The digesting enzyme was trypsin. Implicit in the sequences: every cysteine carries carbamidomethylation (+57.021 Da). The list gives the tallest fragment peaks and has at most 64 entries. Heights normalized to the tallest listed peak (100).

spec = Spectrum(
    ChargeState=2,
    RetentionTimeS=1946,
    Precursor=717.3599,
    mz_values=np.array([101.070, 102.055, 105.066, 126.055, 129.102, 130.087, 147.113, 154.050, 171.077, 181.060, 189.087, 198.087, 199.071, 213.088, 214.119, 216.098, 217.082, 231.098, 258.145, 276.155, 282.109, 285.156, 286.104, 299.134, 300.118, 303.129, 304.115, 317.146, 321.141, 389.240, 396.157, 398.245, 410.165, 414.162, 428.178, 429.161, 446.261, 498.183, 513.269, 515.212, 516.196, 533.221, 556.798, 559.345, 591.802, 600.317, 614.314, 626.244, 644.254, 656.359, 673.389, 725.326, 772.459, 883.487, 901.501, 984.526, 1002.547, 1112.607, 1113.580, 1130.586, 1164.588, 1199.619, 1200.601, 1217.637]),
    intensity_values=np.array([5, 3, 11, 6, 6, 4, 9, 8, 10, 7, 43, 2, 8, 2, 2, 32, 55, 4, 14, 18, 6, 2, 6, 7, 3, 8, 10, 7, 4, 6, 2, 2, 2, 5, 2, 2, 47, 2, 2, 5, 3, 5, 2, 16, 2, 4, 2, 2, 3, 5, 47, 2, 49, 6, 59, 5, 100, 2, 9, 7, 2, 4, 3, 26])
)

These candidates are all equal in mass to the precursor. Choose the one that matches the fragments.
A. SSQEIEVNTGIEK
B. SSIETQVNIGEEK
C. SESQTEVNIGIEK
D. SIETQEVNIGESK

Answer: C
Count of matched b and y ions: 6 for A, 2 for B, 13 for C and 1 for D.

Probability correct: 0.99
Fragment ions:
- 147.113: y1
- 276.155: y2
- 389.240: y3
- 446.261: y4
- 559.345: y5
- 673.389: y6
- 772.459: y7
- 901.501: y8
- 1002.547: y9
- 1217.637: y11
- 217.082: b2
- 304.115: b3
- 533.221: b5
- 129.102: y1-H2O
- 130.087: y1-NH3
- 258.145: y2-H2O
- 656.359: y6-NH3
- 883.487: y8-H2O
- 1113.580: y10-NH3
- 556.798: y10-H2O++
- 1199.619: y11-H2O
- 1200.601: y11-NH3
- 600.317: y11-H2O++
- 199.071: b2-H2O
- 286.104: b3-H2O
- 414.162: b4-H2O
- 515.212: b5-H2O
- 516.196: b5-NH3
- 644.254: b6-H2O
- 189.087: a2
- 198.087: internal SQ-H2O
- 213.088: internal TE-H2O
- 214.119: internal VN
- 216.098: internal SQ
- 231.098: internal TE
- 285.156: internal NIG
- 299.134: internal SQT-H2O
- 317.146: internal SQT
- 101.070: immonium Q
- 102.055: immonium E